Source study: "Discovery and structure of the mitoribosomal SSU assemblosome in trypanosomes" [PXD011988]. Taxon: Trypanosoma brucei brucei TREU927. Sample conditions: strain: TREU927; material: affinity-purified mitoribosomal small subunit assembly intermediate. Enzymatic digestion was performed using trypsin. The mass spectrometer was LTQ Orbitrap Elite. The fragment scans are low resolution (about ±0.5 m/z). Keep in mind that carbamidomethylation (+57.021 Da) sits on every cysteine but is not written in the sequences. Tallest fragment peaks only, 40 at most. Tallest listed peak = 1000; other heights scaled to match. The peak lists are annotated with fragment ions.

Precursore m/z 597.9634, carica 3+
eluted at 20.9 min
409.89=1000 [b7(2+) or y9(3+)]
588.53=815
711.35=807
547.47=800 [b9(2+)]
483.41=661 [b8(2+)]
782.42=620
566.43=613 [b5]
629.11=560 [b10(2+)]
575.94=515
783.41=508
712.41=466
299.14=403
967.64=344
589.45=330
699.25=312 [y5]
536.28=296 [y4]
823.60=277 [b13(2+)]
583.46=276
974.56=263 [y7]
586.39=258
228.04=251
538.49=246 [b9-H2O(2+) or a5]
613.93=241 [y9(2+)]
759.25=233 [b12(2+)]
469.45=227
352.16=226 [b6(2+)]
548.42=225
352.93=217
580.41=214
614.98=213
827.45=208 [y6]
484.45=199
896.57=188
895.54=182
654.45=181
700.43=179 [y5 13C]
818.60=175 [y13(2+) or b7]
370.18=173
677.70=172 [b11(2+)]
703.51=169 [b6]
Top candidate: RPQALHDFQYPYEK 99%
PTMs: none
Molecular formula: C83H118N22O23
Theoretical neutral mass: 1790.8740 Da
Error: -3.1 ppm
Matched intensity: 47%
Bond coverage: 9 of 13
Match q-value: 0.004
Species: Trypanosoma brucei
Precursor neutral mass: 1790.868 Da
Cleavage: one end was not made by the enzyme